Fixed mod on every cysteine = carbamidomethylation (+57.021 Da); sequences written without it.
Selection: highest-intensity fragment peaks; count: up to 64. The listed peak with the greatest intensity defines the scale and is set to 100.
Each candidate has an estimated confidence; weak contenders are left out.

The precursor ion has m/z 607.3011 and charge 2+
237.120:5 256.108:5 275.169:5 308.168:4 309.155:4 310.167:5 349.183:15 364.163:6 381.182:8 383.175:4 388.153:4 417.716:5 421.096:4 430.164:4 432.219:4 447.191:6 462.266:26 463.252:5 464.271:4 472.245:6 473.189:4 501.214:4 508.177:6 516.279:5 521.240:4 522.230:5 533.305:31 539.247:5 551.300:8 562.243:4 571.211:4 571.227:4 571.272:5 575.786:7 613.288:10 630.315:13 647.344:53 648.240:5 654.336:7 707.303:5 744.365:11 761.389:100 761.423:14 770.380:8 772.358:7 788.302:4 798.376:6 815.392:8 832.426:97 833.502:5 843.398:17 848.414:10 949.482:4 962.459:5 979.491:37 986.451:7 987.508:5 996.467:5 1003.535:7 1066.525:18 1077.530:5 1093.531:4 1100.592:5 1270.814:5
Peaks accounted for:
349.183,y3
462.266,y4
533.305,y5
647.344,y6
761.389,y7
832.426,y8
979.491,y9
1066.525,y10
516.279,y5-17
630.315,y6-17
744.365,y7-17
815.392,y8-17
962.459,y9-17
364.163,b3-18
Candidate sequences:
1. FSFANNALSSR - firm
Molecular formula: C53H80N16O17; Theoretical neutral mass: 1212.5887 Da; Error: -0.9 ppm; Intensity explained: 60%; Bonds covered: 8 of 10; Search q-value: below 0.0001; Order not shown by the fragments: S9-R11

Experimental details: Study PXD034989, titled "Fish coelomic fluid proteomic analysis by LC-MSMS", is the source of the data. The proteins underwent trypsin digestion. The instrument was timsTOF Pro.